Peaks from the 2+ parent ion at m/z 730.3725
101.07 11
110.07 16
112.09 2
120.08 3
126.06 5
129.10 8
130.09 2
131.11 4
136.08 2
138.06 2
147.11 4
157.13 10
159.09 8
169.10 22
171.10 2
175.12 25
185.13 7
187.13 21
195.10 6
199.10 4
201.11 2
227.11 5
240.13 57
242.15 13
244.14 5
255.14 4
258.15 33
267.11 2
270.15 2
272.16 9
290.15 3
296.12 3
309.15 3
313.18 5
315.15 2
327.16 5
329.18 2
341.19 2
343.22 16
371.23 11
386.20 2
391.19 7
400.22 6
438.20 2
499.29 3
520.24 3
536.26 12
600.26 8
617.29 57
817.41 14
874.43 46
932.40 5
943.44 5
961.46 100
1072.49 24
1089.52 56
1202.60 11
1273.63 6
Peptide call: VSALQSGSLPETDR - near certain, 99%
PTMs: none | Formula: C60H102N18O24 | Theoretical neutral mass: 1458.7314 Da | Mass error: -0.7 ppm | Observed mass: 1458.730 Da
Labelled peaks: {"y1": 175.12, "y2": 290.15, "y3": 391.19, "y4": 520.24, "y5": 617.29, "y7": 817.41, "y8": 874.43, "y9": 961.46, "y10": 1089.52, "y11": 1202.60, "b3": 258.15, "b4": 371.23, "b5": 499.29, "y5-NH3": 600.26, "y9-H2O": 943.44, "y10-NH3": 1072.49, "y10-H2O++": 536.26, "b2-H2O": 169.10, "b3-H2O": 240.13, "internal LQ": 242.15, "internal SAL": 272.16, "internal LQS": 329.18, "internal LQSG": 386.20, "internal SALQ": 400.22, "immonium Q": 101.07, "immonium R-NH3": 112.09}

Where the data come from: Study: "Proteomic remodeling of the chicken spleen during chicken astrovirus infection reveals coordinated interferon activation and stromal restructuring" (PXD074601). Organism(s): Gallus gallus. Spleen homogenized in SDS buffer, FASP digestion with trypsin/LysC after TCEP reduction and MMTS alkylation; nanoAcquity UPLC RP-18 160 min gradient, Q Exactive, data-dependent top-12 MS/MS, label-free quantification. Recorded for this sample: strain: specific-pathogen-free White Leghorn; material: spleen; time: 4 days post-infection. Digest: trypsin. Measurements were performed with Q Exactive as the instrument.